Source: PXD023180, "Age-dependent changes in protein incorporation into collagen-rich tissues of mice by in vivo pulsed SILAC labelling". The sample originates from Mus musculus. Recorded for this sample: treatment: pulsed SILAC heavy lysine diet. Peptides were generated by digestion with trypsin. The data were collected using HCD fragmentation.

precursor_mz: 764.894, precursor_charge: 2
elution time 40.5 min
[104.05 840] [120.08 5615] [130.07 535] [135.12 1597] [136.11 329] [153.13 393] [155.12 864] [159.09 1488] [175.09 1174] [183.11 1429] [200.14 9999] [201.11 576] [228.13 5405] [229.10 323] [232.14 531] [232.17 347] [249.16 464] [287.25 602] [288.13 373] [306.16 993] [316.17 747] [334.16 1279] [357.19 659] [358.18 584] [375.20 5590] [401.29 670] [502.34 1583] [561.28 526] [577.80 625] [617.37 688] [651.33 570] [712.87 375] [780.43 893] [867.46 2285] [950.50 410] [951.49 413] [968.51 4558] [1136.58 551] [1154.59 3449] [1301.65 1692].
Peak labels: 120.08 is F immonium, 135.12 is y1-H2O, 136.11 is y1-NH3, 153.13 is y1, 159.09 is W immonium, 200.14 is a2, 228.13 is b2, 249.16 is internal NK(+6.02), 287.25 is y2, 288.13 is internal WT, 306.16 is internal FW-CO, 334.16 is internal FW, 357.19 is b3-H2O, 358.18 is b3-NH3, 375.20 is b3, 401.29 is y3, 502.34 is y4, 561.28 is b4, 577.80 is y9++, 617.37 is y5, 651.33 is y10++, 780.43 is y6, 867.46 is y7, 950.50 is y8-H2O, 951.49 is y8-NH3, 968.51 is y8, 1136.58 is y9-H2O, 1154.59 is y9, 1301.65 is y10
ID: NLFWTSYDTNK(+6.02)K(+6.02) - 0.99
Modified residues: a heavy SILAC label on K11 and a heavy SILAC label on K12
Theoretical neutral mass: 1527.7761 Da
Matched intensity: 88%
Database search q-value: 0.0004
Protein match: Prolow-density lipoprotein receptor-related protein 1 (Lrp1, Q91ZX7)
Location: 1672-1683
Protein's organism: Mus musculus
Measured neutral mass: 1527.773 Da